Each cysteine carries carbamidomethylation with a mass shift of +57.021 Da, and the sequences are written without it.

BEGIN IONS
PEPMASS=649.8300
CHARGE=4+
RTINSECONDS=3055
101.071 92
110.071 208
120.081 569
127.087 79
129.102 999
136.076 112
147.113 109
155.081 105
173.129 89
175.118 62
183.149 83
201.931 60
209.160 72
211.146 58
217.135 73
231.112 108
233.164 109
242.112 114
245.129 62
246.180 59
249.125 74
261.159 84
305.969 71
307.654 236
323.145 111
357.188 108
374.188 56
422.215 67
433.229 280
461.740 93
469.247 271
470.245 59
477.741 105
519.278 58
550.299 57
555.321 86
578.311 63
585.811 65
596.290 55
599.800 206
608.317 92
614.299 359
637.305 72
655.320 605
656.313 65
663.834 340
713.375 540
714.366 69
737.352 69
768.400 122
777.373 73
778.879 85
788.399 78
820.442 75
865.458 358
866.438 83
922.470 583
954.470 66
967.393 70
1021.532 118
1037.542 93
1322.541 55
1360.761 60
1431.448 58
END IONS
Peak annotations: immonium Q 101.071, immonium H 110.071, immonium F 120.081, PG-CO internal 127.087, y1-H2O+ 129.102, immonium Y 136.076, y1+ 147.113, PG internal 155.081, PF-CO internal 217.135, FT-H2O internal 231.112, PGS internal 242.112, PF internal 245.129, FT internal 249.125, b5++ 307.654, GQH internal 323.145, b6++ 357.188, GQHV internal 422.215, y9++ 433.229, y10++ 461.740, y5+ 469.247, b9++ 477.741, b5-H2O+ 596.290, b11++ 599.800, b5+ 614.299, y7-H2O+ 637.305, y7+ 655.320, b12++ 663.834, b6+ 713.375, y8+ 768.400, b14-H2O++ 778.879, y9+ 865.458, y10+ 922.470, b9+ 954.470, y11+ 1021.532
Match: YKGQHVPGSPFQFTVGPLGEGGAHK selected as M+1 (85%) / something unlisted (15%)
Share of listed intensity explained: 78%
Source protein: Filamin-A (FLNA, P21333)
Location: 2216-2240
Protein's organism: Homo sapiens

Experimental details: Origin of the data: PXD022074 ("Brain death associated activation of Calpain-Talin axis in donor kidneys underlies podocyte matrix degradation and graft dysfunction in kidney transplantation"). organism=Homo sapiens. The sample: run type: fraction series; material: kidney cortex biopsy, pooled; fraction: gel slice 04. For digestion, trypsin was used. Spectra were acquired on Q Exactive HF.